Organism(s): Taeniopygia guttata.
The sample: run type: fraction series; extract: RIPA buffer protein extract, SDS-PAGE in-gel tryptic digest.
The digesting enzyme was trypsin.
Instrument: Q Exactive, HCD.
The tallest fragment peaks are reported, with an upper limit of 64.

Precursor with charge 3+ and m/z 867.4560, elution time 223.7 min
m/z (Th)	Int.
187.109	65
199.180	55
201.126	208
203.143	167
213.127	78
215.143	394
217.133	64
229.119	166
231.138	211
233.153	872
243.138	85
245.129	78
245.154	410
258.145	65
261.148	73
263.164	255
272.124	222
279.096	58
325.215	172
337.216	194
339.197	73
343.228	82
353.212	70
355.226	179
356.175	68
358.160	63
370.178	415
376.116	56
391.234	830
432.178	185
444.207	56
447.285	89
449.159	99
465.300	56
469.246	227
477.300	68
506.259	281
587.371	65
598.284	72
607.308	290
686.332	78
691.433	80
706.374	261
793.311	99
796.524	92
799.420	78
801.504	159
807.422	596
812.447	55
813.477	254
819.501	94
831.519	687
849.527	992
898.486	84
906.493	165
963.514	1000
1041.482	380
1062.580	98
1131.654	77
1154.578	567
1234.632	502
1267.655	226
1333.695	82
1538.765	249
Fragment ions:
217.133: PF-CO internal
229.119: VE internal
245.129: PF internal
258.145: KE internal
272.124: VGD internal
358.160: VEE internal
370.178: b3
391.234: y3
444.207: EEGK internal
469.246: b4
506.259: y4
598.284: b5
607.308: y5
706.374: y6
807.422: y7
906.493: y8
963.514: y9
1041.482: b9
1062.580: y10
1154.578: b10
1234.632: y12
1267.655: b11
1333.695: y13
1538.765: b14
Interpretation: C(pyrocam)IIVEEGKEILVGDVGVTVTDPFK
ID confidence: 70%